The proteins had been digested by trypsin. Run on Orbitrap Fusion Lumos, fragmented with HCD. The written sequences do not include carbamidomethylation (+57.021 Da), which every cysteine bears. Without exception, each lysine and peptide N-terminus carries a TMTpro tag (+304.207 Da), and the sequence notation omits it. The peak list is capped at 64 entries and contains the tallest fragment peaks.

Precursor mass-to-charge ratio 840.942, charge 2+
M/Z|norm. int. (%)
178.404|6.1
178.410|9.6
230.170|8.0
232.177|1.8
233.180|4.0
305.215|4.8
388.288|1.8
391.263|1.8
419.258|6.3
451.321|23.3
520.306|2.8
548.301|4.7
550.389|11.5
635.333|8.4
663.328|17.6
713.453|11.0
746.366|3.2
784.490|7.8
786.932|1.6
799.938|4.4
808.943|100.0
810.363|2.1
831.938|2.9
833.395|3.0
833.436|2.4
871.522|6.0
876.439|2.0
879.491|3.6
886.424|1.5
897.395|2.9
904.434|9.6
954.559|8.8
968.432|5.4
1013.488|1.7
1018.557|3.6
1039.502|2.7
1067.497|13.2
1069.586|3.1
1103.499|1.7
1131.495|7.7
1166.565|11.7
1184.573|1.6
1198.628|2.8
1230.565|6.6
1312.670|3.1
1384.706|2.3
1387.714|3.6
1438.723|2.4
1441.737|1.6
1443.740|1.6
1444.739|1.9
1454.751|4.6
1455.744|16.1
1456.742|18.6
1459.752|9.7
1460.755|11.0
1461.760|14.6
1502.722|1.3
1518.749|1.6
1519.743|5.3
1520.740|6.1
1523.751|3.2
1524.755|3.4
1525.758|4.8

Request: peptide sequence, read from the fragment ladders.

Neutral precursor mass: 1679.869 Da, from m/z 840.942 at charge 2+.

y ions in order from the C-terminus, measured from water plus a proton (19.018):
y1 451.321: +432.303 = K(+304.21)
y2 550.389: +99.068 = V
y3 713.453: +163.064 = Y
y4 784.490: +71.037 = A
y5 871.522: +87.032 = S
y6 1018.557: +147.035 = M(+15.99)
From the final y ion to the whole peptide (MH+): 662.32 = a gap that this step does not resolve

The b series goes from the N-terminus, and its starting value is a proton (1.007):
b1 419.258: +418.251 = N with the terminal +304.21
b2 548.301: +129.043 = E
b3 663.328: +115.027 = D
b4 810.363: +147.035 = M(+15.99)
b5 897.395: +87.032 = S
b6 968.432: +71.037 = A
b7 1131.495: +163.063 = Y
b8 1230.565: +99.070 = V
From the last b ion to the whole peptide (MH+, less water): 432.30 = K(+304.21)

The matching sequence is NEDM(ox)SAYVK, which has a calculated mass of 1679.869 Da.

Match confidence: 0.99
Annotation:
305.215  cleaved tag
391.263  a(1)
419.258  b(1)
451.321  y(1)
520.306  a(2)
548.301  b(2)
550.389  y(2)
635.333  a(3)
663.328  b(3)
713.453  y(3)
746.366  b(4)-CH4SO
784.490  y(4)
808.943  prec-CH4SO^2+
810.363  b(4)
831.938  prec-H2O^2+
833.395  b(5)-CH4SO
871.522  y(5)
897.395  b(5)
904.434  b(6)-CH4SO
954.559  y(6)-CH4SO
968.432  b(6)
1018.557  y(6)
1067.497  b(7)-CH4SO
1069.586  y(7)-CH4SO
1103.499  a(7)
1131.495  b(7)
1166.565  b(8)-CH4SO
1198.628  y(8)-CH4SO
1230.565  b(8)